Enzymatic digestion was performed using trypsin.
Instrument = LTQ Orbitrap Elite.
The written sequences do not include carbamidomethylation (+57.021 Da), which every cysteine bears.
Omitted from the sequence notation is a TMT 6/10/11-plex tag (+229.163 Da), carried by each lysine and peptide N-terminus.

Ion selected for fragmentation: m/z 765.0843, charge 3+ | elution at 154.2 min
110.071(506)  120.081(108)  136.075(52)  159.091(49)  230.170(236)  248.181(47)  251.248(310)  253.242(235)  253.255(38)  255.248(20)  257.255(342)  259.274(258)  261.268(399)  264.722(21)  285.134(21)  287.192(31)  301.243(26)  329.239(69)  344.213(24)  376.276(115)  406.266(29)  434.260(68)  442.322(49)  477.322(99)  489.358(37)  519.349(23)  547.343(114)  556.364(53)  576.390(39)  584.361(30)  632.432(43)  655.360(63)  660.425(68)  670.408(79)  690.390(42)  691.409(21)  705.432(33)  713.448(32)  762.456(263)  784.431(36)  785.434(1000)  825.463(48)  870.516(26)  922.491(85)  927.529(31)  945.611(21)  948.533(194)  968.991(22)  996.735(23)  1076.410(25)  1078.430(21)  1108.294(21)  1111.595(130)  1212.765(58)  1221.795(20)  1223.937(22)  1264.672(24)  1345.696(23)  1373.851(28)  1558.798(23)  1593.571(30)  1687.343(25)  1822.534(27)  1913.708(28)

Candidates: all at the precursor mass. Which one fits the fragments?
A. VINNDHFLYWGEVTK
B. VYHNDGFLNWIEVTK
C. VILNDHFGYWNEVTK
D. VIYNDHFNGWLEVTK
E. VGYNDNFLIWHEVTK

A fits best.

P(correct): 99%
Assignments: 376.276 is y1+, 477.322 is y2+, 576.390 is y3+, 705.432 is y4+, 762.456 is y5+, 948.533 is y6+, 1111.595 is y7+, 329.239 is b1+, 442.322 is b2+, 556.364 is b3+, 670.408 is b4+, 785.434 is b5+, 922.491 is b6+, 1345.696 is b9+, 344.213 is y4-H2O++, 301.243 is a1+, 285.134 is internal HF, 110.071 is Imm-H, 120.081 is Imm-F, 136.075 is Imm-Y, 159.091 is Imm-W, 230.170 is intact tag